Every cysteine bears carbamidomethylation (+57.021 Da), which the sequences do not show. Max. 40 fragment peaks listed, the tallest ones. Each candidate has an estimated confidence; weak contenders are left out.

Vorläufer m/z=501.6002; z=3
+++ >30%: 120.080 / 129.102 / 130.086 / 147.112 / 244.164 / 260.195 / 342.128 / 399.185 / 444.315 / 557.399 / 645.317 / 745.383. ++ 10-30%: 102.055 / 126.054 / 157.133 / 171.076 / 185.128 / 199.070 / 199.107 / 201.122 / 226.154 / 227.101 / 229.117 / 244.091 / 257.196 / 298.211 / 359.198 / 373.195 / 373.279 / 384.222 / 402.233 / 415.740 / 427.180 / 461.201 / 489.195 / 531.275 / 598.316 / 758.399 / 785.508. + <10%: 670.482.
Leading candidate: KKPEDFINEGTPK (confidence 0.99)
Mods: none
Formula: C67H107N17O22
Precursor mass error: +0.7 ppm
Share of listed intensity explained: 65%
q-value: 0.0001
Source protein: Cytochrome b-c1 complex subunit 8 (Bm4125, A0A0K0JDA5)
Location: 81-93
Measured neutral mass: 1501.779 Da
Assigned peaks:
102.055 imm E
120.080 imm F
129.102 b2^2+
130.086 y1-17
147.112 y1
199.107 int(TP)
226.154 y2-18
227.101 int(PE)
244.091 int(NE)
244.164 y2
257.196 b2
342.128 int(PED)
373.195 b6^2+
384.222 y4-18
402.233 y4
489.195 int(PEDF)
531.275 y5
598.316 b5
645.317 y6
745.383 b6
758.399 y7

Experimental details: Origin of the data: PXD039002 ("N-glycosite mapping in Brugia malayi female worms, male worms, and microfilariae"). Organism: Brugia malayi. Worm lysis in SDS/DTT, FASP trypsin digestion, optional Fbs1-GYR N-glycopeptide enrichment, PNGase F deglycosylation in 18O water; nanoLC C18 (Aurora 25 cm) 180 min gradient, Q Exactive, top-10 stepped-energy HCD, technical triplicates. Sample details: material: whole worms; time: adult male; treatment: PNGase F deglycosylation in 18O water; extract: total tryptic peptides (no enrichment). Peptides were generated by digestion with trypsin. The measurements were made on Q Exactive.